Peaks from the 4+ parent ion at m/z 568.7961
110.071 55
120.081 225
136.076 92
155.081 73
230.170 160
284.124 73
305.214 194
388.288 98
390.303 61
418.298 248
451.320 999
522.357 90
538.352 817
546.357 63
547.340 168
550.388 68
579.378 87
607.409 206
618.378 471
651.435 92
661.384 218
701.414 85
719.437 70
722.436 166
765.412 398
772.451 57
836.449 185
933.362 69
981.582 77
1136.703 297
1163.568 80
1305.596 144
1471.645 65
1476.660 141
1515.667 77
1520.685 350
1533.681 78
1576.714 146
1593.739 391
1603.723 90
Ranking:
* [+304.2071]-LQDTYNLDTNTISK[+304.2071] and a calcium ion in place of two protons (+37.947 Da), position not fixed by the fragments | fairly confident
Measured neutral mass: 2271.155 Da
Identified fragments: y1 (451.320) | y2 (538.352) | y3 (651.435) | b1 (418.298) | b2 (546.357) | b3 (661.384) | b8 (1305.596) | b10 (1520.685) | b11-H2O (1603.723) | a1 (390.303) | imm Y (136.076) | intact tag (305.214)

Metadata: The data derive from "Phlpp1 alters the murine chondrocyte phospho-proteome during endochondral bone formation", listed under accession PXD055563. Taxon: Mus musculus. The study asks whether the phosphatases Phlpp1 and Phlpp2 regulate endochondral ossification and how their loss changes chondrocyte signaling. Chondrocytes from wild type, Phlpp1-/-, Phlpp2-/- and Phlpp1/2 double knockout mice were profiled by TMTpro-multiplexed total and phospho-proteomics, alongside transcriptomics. The sample: material: chondrocytes; extract: total protein (unenriched); fraction: 04. Digestion was done with trypsin. The mass spectrometer used for acquisition was Orbitrap Fusion Lumos.